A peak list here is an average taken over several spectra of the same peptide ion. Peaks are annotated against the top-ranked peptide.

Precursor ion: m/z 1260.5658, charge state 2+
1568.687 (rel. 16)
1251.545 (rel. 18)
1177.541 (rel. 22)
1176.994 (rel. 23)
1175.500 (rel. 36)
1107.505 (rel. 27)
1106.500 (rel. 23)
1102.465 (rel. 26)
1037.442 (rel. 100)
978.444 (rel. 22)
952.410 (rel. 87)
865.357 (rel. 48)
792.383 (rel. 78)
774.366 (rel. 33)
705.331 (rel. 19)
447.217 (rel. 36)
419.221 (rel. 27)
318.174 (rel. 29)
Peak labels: {"y(6)": 705.331, "y(7)": 865.357, "y(8)": 978.444, "y(9)": 1106.500, "y(10)": 1177.541, "y(13)": 1568.687, "y(17)++": 1037.442, "y(19)++": 1175.500, "b(3)": 318.174, "b(4)": 447.217, "b(7)": 792.383, "b(8)": 952.410, "b(7)-H2O": 774.366, "a(4)": 419.221, "parent-H2O++": 1251.545, "y(9) 13C": 1107.505}
Ranked matches:
1) AVFEPTFC[Carbamidomethyl]PMYAQLC[Carbamidomethyl]SDLNEK (99%)
Mods: carbamidomethylation on C8 and carbamidomethylation on C15
Order not shown by the fragments: A1-V2, P5-F7, P9-Y11, S16-K21

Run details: Sample from Zea mays. How were the ions fragmented? By CID.